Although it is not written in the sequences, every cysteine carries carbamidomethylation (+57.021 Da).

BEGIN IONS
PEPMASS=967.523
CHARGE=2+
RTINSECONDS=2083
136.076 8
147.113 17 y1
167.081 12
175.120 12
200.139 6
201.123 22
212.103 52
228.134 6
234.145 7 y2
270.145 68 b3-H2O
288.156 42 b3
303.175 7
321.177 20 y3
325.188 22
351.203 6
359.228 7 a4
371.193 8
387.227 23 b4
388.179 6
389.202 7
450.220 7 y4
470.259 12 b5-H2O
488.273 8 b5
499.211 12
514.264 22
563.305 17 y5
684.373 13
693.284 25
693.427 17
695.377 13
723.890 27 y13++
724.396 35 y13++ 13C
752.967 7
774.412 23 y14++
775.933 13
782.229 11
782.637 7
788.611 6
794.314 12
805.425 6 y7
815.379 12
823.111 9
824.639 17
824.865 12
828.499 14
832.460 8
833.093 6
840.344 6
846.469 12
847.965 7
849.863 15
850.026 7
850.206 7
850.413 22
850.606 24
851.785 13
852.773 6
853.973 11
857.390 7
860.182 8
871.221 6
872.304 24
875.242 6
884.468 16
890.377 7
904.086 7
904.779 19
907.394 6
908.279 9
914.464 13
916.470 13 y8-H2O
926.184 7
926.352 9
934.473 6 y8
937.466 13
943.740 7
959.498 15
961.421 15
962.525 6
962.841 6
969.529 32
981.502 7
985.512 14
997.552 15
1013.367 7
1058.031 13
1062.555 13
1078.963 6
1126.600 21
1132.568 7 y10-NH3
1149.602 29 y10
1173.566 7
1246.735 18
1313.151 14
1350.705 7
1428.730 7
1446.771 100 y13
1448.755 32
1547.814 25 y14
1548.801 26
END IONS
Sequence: SSLVTPSISKEEILESSK - secure, 99%
Formula: C83H144N20O32
From protein: Zinc finger protein 318 (ZNF318, Q5VUA4)
Location: 1288-1305
Organism: Homo sapiens
Order not fixed by the main ion series: S1-L3, P6-I8, S9-K10, E12-I13

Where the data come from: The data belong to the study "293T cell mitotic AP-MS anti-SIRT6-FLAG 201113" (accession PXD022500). Derived from Homo sapiens. The proteins had been digested by trypsin. Run on Q Exactive HF, fragmented with HCD.